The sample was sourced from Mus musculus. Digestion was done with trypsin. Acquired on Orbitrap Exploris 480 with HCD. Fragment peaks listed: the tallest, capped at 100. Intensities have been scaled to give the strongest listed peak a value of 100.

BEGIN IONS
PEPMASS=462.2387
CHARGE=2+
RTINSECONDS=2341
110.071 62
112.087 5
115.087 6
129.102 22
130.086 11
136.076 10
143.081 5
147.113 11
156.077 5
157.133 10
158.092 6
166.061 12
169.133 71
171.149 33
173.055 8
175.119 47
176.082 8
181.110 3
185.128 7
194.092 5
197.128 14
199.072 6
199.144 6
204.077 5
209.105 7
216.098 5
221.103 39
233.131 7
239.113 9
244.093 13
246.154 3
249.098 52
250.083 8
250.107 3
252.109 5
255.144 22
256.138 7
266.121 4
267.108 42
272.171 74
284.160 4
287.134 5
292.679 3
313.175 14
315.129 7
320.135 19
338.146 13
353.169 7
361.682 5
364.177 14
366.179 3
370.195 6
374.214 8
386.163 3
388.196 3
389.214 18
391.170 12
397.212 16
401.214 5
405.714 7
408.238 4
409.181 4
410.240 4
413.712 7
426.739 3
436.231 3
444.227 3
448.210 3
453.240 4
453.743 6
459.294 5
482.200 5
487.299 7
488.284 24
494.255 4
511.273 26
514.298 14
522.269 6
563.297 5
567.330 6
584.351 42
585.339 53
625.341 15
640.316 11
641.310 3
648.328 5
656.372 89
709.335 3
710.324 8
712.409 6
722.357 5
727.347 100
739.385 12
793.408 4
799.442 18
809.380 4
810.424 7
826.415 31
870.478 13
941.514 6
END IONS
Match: PVSEHQAR - confident, 98%
Calculated monoisotopic mass: 922.4621 Da
Share of listed intensity explained: 31%
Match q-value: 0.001
Protein match: A-kinase anchor protein 9 (Akap9, Q70FJ1)
Protein positions: 2062-2069
Species: Mus musculus
Observed mass: 922.463 Da
Cleavage: one end was not made by the enzyme
Order not shown by the fragments: none
Ions assigned:
175.119 → y_1 +R
246.154 → y_2 +A
374.214 → y_3 +Q
511.273 → y_4 +H
256.138 → y_4++
640.316 → y_5 +E
727.347 → y_6 +S
364.177 → y_6++
826.415 → y_7 +V
413.712 → y_7++
197.128 → b_2 +PV
284.160 → b_3 +S
158.092 → y_1-NH3
709.335 → y_6-H2O
710.324 → y_6-NH3
366.179 → b_7-H2O++
169.133 → a_2
482.200 → internal-SEHQ
110.071 → H immonium
112.087 → R-NH3 immonium
Another precursor seems to contribute: EHAALEPR (2+, m/z 461.74): b_2 267.108, y_2 272.171, b_3 338.146, y_3 401.214, b_4 409.181, y_4 514.298, b_5 522.269, y_5 585.339, y_6 656.372